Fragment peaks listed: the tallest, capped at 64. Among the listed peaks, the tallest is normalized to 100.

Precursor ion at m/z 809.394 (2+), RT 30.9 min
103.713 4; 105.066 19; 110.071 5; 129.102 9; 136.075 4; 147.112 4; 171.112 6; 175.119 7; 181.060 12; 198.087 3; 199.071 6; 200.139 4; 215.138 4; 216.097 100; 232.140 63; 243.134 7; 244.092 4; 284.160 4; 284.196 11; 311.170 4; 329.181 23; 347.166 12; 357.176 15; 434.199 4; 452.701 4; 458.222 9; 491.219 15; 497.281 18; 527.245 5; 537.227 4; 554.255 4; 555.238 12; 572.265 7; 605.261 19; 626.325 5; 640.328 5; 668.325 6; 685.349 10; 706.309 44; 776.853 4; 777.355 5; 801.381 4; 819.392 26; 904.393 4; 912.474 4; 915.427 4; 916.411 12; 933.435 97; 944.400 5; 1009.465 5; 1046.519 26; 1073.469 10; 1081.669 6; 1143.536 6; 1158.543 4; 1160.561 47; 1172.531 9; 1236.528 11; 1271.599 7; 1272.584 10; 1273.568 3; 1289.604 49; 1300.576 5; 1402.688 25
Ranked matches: {"SQIENINLTNGSN[+0.9840]GR": "99%"}
Theoretical neutral mass: 1616.7754 Da
Cleavages seen: 13 of 14
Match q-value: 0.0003
Residues the ladder does not order: S1-Q2
Peaks accounted for:
216.097,b2
933.435,y9
232.140,y2
1289.604,y12
1160.561,y11
706.309,y7
1046.519,y10
819.392,y8
1402.688,y13
329.181,b3
605.261,y6
491.219,y5
357.176,int(IEN)
555.238,b5-NH3
916.411,y9-NH3
347.166,y3
685.349,b6
1272.584,y12-NH3
458.222,b4
243.134,int(IE)
175.119,y1
572.265,b5
668.325,b6-NH3
1143.536,y11-NH3
199.071,b2-NH3
215.138,int(LT)
311.170,b3-H2O
912.474,b8
554.255,b5-H2O
434.199,y4
915.427,y9-H2O
244.092,int(EN)
801.381,y8-H2O
198.087,b2-H2O

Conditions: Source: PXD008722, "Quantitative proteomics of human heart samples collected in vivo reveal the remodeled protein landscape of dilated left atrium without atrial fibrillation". Sample source (organism): Homo sapiens. Recorded for this sample: material: right atrium biopsy; clinical group: mitral valve regurgitation; fraction: 11. Enzyme used for proteolysis: trypsin. Instrument and fragmentation method: Q Exactive, HCD.